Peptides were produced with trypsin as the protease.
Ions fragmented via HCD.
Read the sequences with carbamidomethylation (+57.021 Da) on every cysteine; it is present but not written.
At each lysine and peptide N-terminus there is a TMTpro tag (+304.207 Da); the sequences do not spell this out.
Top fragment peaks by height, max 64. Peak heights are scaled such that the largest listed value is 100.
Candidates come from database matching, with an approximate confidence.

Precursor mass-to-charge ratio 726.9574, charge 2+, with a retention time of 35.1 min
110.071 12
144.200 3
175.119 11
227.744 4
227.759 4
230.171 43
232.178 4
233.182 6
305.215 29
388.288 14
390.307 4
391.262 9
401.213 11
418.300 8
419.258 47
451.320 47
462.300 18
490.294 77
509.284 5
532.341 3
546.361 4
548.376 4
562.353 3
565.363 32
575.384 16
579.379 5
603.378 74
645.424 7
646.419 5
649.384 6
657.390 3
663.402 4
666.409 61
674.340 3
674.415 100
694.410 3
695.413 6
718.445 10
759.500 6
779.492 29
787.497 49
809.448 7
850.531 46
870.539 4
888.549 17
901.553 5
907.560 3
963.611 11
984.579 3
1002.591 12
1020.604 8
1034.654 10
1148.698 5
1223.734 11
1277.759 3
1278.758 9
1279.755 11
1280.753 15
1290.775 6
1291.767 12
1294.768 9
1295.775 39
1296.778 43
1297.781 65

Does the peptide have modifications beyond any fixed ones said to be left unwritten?
No.

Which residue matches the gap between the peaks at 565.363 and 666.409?
The gap amounts to 101.046; the matching residue is threonine (T) at residue mass 101.048.

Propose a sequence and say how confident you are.
NAIAITNK, probability 0.99

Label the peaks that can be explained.
305.215 = intact tag | 391.262 = a1 | 419.258 = b1 | 451.320 = y1 | 462.300 = a2 | 490.294 = b2 | 565.363 = y2 | 575.384 = a3 | 603.378 = b3 | 646.419 = a4 | 649.384 = y3-NH3 | 657.390 = b4-NH3 | 666.409 = y3 | 674.415 = b4 | 718.445 = p-NH3(2+) | 759.500 = a5 | 779.492 = y4 | 787.497 = b5 | 850.531 = y5 | 870.539 = b6-H2O | 888.549 = b6 | 963.611 = y6 | 984.579 = b7-H2O | 1002.591 = b7 | 1034.654 = y7

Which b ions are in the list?
b1, b2, b3, b4, b5, b6 and b7.

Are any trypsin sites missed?
None present.

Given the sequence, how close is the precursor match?
Calc. m/z 726.9551, error +3.1 ppm.

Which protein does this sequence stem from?
Isoform 2 of Stromal membrane-associated protein 1 (SMAP1, Q8IYB5-2), residues 132 to 139; the same sequence is also encoded elsewhere (other genes: 1).